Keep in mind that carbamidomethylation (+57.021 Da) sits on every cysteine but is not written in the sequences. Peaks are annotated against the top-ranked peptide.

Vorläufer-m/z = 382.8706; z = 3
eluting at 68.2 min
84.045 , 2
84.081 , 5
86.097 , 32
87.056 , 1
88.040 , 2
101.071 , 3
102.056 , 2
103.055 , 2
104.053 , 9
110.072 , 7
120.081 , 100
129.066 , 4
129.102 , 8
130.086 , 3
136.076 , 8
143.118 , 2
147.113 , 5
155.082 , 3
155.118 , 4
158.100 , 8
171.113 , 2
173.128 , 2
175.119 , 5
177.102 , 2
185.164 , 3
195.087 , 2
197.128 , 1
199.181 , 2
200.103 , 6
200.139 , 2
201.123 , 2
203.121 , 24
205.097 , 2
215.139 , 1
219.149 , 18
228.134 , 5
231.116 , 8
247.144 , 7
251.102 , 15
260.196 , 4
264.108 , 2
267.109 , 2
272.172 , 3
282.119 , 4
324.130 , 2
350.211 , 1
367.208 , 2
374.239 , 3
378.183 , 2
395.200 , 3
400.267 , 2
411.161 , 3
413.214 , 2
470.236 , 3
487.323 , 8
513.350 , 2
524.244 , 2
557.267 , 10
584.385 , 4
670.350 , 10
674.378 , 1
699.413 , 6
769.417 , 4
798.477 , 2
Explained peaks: E-H2O immonium at 84.045 | K-NH3 immonium at 84.081 | L/I immonium at 86.097 | E immonium at 102.056 | M immonium at 104.053 | H immonium at 110.072 | F immonium at 120.081 | y(1)-H2O at 129.102 | y(1)-NH3 at 130.086 | y(1) at 147.113 | IS-CO internal at 173.128 | GH internal at 195.087 | IS internal at 201.123 | VM-CO internal at 203.121 | a(2) at 219.149 | VM internal at 231.116 | b(2) at 247.144 | SGH-H2O internal at 264.108 | HE internal at 267.109 | SGH internal at 282.119 | GHE internal at 324.130 | b(3) at 378.183 | y(3)-H2O at 395.200 | SGHE internal at 411.161 | y(3) at 413.214 | y(4) at 470.236 | y(5) at 557.267 | y(6) at 670.350 | y(7) at 769.417
Leading candidate: FVMVISGHEK
Probability: 0.99
Mods: none; Formula: C52H83N13O14S; Calculated monoisotopic mass: 1145.5903 Da; Precursor error: -0.3 ppm; Matched intensity: 69%; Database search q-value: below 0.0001; Protein: phosphoenolpyruvate carboxylase (PEPC17, I1LCU6); Taxon: Glycine max; Measured neutral mass: 1145.590 Da
Probable co-eluting peptide: FGAAVDALKPR, 3+, precursor 382.22. Ions: y(1) at 175.119 | b(2) at 205.097 | y(2) at 272.172 | y(3) at 400.267 | y(4) at 513.350 | y(5) at 584.385 | y(6) at 699.413

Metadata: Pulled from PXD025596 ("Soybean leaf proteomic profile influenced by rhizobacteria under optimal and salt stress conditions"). Sample origin: Glycine max. Sample details: material: leaf; setting: growth chamber, vermiculite; time: 28 days after planting. Proteins were subjected to digestion with trypsin. The experiment used Q Exactive HF as its mass spectrometer.